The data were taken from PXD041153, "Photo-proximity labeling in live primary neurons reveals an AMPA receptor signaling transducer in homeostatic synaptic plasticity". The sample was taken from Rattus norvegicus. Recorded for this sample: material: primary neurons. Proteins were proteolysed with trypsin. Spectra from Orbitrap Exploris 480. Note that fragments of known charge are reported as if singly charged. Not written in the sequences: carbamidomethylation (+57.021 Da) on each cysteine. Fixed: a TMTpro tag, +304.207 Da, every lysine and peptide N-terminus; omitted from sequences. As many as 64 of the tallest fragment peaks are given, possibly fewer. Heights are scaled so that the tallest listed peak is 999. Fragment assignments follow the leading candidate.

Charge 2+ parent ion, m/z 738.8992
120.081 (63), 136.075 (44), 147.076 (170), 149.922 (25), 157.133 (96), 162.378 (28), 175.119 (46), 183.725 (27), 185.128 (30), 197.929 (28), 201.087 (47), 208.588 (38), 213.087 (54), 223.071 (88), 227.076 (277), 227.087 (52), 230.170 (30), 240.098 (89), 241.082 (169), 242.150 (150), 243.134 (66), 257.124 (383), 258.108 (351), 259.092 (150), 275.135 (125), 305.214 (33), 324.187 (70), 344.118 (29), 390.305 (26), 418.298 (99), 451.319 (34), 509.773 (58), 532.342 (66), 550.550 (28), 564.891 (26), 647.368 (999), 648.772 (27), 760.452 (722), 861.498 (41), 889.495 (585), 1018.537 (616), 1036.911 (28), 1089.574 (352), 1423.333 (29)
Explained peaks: 147.076 -> y1; 275.135 -> y2; 418.298 -> b1; 532.342 -> b2; 647.368 -> b3; 760.452 -> b4; 889.495 -> b5; 1018.537 -> b6; 1089.574 -> b7; 257.124 -> y2-H2O; 258.108 -> y2-NH3; 390.305 -> a1; 861.498 -> a5; 157.133 -> int AL-CO; 185.128 -> int AL; 201.087 -> int EA; 241.082 -> int EE-H2O; 242.150 -> int LQ; 243.134 -> int LE; 259.092 -> int EE; 305.214 -> whole tag
Best match: LNDLEEALQQ
Match confidence: near certain, 99%
Cleavages seen: 9 of 9; Source protein: Keratin, type II cytoskeletal 2 epidermal (KRT2, P35908); Residues: 442-451; Organism: Homo sapiens; Peptide ends: one end was not made by the enzyme